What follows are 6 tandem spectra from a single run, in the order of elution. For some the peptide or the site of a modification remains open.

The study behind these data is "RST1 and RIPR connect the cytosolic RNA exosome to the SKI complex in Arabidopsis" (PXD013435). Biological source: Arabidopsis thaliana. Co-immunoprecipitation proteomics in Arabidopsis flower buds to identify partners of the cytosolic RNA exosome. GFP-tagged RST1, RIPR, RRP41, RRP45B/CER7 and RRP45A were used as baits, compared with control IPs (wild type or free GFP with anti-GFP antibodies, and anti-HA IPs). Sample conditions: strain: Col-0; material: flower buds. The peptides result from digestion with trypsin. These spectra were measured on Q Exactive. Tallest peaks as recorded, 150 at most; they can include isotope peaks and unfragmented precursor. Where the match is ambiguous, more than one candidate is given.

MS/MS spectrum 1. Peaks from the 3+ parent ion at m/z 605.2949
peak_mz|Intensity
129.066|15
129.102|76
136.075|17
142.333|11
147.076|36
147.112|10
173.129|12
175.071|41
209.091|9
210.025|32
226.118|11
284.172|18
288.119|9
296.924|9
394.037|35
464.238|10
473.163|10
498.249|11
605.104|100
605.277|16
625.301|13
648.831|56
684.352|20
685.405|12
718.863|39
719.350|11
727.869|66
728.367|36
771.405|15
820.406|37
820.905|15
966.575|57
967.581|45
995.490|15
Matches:
1) SSGQSATSLSHSASELHK (fairly high)
Backbone bonds with an ion: 8 of 17
Marked peaks:
129.102	y1-H2O
147.076	a2
147.112	y1
175.071	b2
284.172	y2
288.119	int. ASE
498.249	y9^2+
648.831	y12^2+
684.352	y13^2+
718.863	y14-H2O^2+
719.350	y14-NH3^2+
727.869	y14^2+
728.367	y14^2+ isotope
771.405	y7
820.406	y16^2+
820.905	y16^2+ isotope
995.490	y9

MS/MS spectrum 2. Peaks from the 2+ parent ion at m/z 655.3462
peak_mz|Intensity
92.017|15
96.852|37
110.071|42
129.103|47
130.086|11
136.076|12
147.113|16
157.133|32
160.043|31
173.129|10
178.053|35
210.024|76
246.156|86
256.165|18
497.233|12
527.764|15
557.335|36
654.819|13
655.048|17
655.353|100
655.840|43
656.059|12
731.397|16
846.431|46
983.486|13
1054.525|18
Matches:
1) AIAAHDASVIDAR (fairly high)
Backbone bonds with an ion: 5 of 12
Marked peaks:
110.071	imm(H)
157.133	a2
246.156	y2
256.165	b3
527.764	y10^2+
731.397	y7
846.431	y8
983.486	y9
1054.525	y10

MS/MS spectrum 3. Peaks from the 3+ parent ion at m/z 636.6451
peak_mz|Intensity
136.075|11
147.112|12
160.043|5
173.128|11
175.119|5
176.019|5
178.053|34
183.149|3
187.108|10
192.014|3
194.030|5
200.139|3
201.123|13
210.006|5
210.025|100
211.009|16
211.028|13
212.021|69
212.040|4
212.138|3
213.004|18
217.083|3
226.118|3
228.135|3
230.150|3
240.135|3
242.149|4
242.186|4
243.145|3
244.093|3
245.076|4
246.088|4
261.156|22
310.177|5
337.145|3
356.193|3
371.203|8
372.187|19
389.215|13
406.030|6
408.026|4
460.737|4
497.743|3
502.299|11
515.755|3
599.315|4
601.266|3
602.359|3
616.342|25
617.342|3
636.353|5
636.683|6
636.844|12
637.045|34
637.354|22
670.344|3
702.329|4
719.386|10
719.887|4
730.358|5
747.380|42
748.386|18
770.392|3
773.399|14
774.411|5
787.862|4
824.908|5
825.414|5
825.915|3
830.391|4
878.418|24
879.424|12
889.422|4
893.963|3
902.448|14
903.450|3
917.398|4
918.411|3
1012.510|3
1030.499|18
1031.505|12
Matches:
1) LSTKEVDEQMMNIQNK (high)
Backbone bonds with an ion: 10 of 15
Marked peaks:
147.112	y1
173.128	a2
201.123	b2
243.145	y2-H2O
261.156	y2
356.193	int. NIQ
371.203	y3-H2O
372.187	y3-NH3
389.215	y3
502.299	y4
515.755	b9^2+
599.315	y5-NH3
616.342	y5
617.342	y5 isotope
730.358	y6-NH3
747.380	y6
748.386	y6 isotope
773.399	b7
878.418	y7
879.424	y7 isotope
902.448	b8
903.450	b8 isotope
1030.499	b9
1031.505	b9 isotope

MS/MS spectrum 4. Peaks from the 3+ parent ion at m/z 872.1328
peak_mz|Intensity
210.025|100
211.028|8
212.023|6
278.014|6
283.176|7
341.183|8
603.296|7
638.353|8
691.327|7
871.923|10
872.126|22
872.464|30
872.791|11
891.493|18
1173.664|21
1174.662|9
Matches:
1) KPDPLSPATAQSFTPGKPISGFGVSK (low)
Marked peaks:
283.176	int. PGK
341.183	b3
638.353	b6
891.493	y9
1173.664	y12
1174.662	y12 isotope

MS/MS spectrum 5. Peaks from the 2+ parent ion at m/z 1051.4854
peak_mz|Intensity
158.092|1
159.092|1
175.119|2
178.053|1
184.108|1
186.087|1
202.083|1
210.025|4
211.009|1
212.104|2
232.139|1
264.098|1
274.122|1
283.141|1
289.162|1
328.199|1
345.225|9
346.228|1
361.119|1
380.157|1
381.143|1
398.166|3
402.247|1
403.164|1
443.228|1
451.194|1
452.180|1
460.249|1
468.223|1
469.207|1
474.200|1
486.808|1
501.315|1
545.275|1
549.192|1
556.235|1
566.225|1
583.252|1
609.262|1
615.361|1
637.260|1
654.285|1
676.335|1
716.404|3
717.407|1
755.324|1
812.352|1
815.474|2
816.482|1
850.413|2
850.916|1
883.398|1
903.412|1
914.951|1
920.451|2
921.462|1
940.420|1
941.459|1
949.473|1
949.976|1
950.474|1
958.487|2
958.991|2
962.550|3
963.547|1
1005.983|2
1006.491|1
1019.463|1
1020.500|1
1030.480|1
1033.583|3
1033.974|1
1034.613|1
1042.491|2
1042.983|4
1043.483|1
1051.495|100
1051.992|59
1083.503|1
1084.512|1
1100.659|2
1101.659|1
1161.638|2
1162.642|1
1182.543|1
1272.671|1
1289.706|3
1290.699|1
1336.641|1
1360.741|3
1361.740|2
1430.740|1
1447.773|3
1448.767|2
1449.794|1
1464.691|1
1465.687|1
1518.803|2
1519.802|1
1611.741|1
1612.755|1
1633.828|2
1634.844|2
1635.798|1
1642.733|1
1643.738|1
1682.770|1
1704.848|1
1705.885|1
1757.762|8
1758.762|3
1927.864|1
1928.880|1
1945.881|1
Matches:
1) IC(cam)EAFGANRYPFSEDLGR (fairly high)
Backbone bonds with an ion: 10 of 17
Marked peaks:
158.092	y1-NH3
175.119	y1
232.139	y2
274.122	b2
328.199	y3-NH3
345.225	y3
346.228	y3 isotope
361.119	int. C(cam)EA
403.164	b3
443.228	y4-NH3
460.249	y4
474.200	b4
583.252	b10-NH3^2+
676.335	y6
850.413	y15^2+
850.916	y15^2+ isotope
903.412	y8-NH3
914.951	y16^2+
920.451	y8
921.462	y8 isotope
1019.463	b9
1042.491	p-H2O^2+
1042.983	p-NH3^2+
1043.483	p-NH3^2+ isotope
1051.495	p^2+
1051.992	p^2+ isotope
1083.503	y9
1084.512	y9 isotope
1182.543	b10
1336.641	y11-NH3
1464.691	y13-NH3
1465.687	y13-NH3 isotope
1611.741	y14-NH3
1612.755	y14-NH3 isotope
1642.733	b14
1643.738	b14 isotope
1682.770	y15-NH3
1757.762	b15
1758.762	b15 isotope
1927.864	b17
1928.880	b17 isotope

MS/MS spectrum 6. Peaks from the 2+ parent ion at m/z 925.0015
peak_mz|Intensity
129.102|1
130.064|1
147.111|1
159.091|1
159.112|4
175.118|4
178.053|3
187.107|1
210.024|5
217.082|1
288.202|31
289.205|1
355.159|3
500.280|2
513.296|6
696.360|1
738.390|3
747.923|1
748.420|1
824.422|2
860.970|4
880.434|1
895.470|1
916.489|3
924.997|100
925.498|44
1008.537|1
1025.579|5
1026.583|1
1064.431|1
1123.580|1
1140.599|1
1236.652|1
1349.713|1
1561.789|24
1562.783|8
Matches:
1) GAPEQILDLANARPDLR (high)
Backbone bonds with an ion: 8 of 16
Marked peaks:
175.118	y1
288.202	y2
289.205	y2 isotope
355.159	b4
500.280	y4
513.296	y9^2+
747.923	y13^2+
748.420	y13^2+ isotope
824.422	b8
860.970	y15^2+
895.470	y8-NH3
916.489	p-NH3^2+
924.997	p^2+
925.498	p^2+ isotope
1008.537	b10
1025.579	y9
1026.583	y9 isotope
1123.580	y10-NH3
1140.599	y10
1236.652	y11-NH3
1349.713	b13
1561.789	b15
1562.783	b15 isotope